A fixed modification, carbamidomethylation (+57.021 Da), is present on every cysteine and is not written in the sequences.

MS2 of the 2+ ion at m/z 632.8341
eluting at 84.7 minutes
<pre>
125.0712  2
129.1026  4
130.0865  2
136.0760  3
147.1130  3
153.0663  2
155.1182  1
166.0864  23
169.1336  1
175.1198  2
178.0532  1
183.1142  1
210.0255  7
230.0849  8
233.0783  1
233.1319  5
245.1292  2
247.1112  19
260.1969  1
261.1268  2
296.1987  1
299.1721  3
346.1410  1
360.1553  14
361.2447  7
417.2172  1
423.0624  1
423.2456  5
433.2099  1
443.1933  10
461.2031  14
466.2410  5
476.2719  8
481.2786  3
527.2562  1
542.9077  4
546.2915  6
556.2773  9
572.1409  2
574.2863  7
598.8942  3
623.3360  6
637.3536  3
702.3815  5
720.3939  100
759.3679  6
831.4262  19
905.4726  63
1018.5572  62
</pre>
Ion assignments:
ion	m/z
y1 +K	147.1130
y2 +I	260.1969
y3 +T	361.2447
y4 +D	476.2719
y5 +F	623.3360
y6 +P	720.3939
y8 +GQ	905.4726
y9 +I	1018.5572
b2 +VM[+15.9949]	247.1112
b4 +IG	417.2172
y1-H2O	129.1026
y1-NH3	130.0865
y6-H2O	702.3815
y7-NH3	831.4262
b2-CH4SO	183.1142
b3-CH4SO	296.1987
b5-CH4SO	481.2786
internal M[+15.9949]I-CO	233.1319
internal PF	245.1292
internal M[+15.9949]I	261.1268
internal IGQ	299.1721
internal PFD	360.1553
internal PFDT	461.2031
internal PFDTI	574.2863
Match: VM[+15.9949]IGQPFDTIK
Est. probability: 0.99
Lower-ranked matches: none in contention
Modifications: oxidation on M2 | Elemental formula: C57H93N13O17S | Calculated monoisotopic mass: 1263.6533 Da | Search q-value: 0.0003 | Neutral mass: 1263.654 Da

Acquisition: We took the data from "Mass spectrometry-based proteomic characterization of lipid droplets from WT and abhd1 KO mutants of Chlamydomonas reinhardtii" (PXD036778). Species of origin: Chlamydomonas reinhardtii. Sample conditions: material: isolated lipid droplets; treatment: nitrogen starvation; genotype: abhd1-2 knockout. Protease: trypsin. Spectrometer: Q Exactive HF.